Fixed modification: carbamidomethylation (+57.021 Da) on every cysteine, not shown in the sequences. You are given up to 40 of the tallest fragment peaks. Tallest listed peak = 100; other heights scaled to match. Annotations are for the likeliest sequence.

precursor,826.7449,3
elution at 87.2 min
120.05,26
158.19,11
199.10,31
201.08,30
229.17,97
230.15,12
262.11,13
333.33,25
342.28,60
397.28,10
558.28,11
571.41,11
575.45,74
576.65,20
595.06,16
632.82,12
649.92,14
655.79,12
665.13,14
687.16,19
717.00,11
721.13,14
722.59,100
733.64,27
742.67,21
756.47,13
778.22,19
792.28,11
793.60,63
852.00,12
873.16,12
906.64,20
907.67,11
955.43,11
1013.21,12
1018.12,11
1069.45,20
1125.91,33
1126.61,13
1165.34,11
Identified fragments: 262.11 [y2], 333.33 [y3], 575.45 [y5], 722.59 [y6], 793.60 [y7], 397.28 [y7^2], 906.64 [y8], 955.43 [y18^2], 1069.45 [y20^2], 1125.91 [y21^2], 229.17 [b2], 342.28 [b3], 158.19 [y1-NH3], 742.67 [b14-H2O^2], 778.22 [b15-H2O^2], 120.05 [immonium F], 907.67 [y8 iso1]
Top hit: VELIDGAYHDVDSSALAFEIASR (90%)
Mods: none | Molecular formula: C109H168N28O38 | Theoretical neutral mass: 2477.2074 Da | Precursor error: +2.2 ppm | Matched intensity: 64% | Backbone bonds with an ion: 9 of 22 | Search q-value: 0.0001 | Protein: Elongation factor G (fusA, A9W4P8) | Residues the ladder does not order: V1-E2, I4-D5, G6-A15, E19-I20, S22-R23

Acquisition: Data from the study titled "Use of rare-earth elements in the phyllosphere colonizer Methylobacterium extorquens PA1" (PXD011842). This sample is of Methylorubrum extorquens PA1 origin. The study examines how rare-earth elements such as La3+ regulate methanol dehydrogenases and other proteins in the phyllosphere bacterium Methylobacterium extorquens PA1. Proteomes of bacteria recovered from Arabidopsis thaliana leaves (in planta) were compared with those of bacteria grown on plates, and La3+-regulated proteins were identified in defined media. Sample conditions: strain: PA1; material: bacterial cells. Proteins were proteolysed with trypsin. Which instrument and fragmentation? Orbitrap Fusion and HCD. Expect fragment mass errors of up to 0.5 m/z.